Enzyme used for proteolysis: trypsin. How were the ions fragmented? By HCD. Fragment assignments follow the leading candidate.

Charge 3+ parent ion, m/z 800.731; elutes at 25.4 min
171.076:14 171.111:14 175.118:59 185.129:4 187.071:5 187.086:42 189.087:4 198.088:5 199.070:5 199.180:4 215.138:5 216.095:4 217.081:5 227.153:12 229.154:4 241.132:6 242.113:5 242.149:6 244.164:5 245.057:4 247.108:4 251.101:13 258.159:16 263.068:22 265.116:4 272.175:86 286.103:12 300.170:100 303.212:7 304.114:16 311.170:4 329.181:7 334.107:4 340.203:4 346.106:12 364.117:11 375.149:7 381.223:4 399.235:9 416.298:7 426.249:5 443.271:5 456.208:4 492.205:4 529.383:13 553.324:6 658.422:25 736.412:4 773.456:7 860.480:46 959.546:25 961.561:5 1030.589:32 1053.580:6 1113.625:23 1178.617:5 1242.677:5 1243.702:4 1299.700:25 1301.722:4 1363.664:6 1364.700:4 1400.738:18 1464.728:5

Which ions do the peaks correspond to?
[(175.118, "y(1)"), (303.212, "y(2)"), (416.298, "y(3)"), (529.383, "y(4)"), (658.422, "y(5)"), (773.456, "y(6)"), (860.480, "y(7)"), (959.546, "y(8)"), (1030.589, "y(9)"), (1363.664, "y(12)"), (1464.728, "y(13)"), (300.170, "b(2)"), (399.235, "b(3)"), (1113.625, "y(10)-64"), (1400.738, "y(13)-64"), (381.223, "b(3)-18"), (272.175, "a(2)"), (171.076, "ST-18 internal"), (171.111, "VA internal"), (187.071, "GE internal"), (189.087, "ST internal"), (199.070, "TD-18 internal"), (217.081, "TD internal"), (247.108, "YT-18 internal"), (265.116, "YT internal"), (286.103, "STD-18 internal"), (304.114, "STD internal"), (334.107, "GEM[Oxidation] internal"), (375.149, "ASTD internal")]

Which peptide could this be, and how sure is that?
LWVASTDYTGEM[Oxidation]AVSDEILKR
Certainty: almost certain, 99%

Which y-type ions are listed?
y1, y2, y3, y4, y5, y6, y7, y8, y9, y12 and y13.

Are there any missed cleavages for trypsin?
The sequence shows 1: after K20.